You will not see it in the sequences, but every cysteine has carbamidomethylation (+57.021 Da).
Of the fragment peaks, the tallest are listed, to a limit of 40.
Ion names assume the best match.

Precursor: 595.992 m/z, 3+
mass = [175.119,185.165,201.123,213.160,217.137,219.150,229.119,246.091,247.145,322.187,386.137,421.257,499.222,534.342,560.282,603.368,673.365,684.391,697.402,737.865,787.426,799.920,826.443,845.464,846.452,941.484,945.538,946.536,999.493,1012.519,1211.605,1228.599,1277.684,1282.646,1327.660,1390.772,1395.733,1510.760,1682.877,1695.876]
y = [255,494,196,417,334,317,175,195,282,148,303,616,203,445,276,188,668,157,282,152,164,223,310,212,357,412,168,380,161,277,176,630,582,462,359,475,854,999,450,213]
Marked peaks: 941.484 y9, 1012.519 y10 +A, 1228.599 y12 +TD, 1327.660 y13 +V, 737.865 y14 2+ +F, 213.160 b2 +LV, 845.464 b8, 185.165 a2, 322.187 int(HLA)
Match: LVVFVTDAPFHLAGDGK
Certainty: 90%
Mods: none
Elemental formula: C84H128N20O23
Theoretical neutral mass: 1784.9461 Da
Matched intensity: 22%
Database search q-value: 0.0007
Protein: Integrin beta (NEMVEDRAFT_v1g91193, A7RRW0)
Protein's organism: Nematostella vectensis
Measured neutral mass: 1784.954 Da

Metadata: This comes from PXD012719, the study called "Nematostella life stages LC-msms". The sample comes from Nematostella vectensis. The protease used was trypsin. For these measurements the instrument was Q Exactive. The software merged each recognised isotope cluster into one peak at charge 1.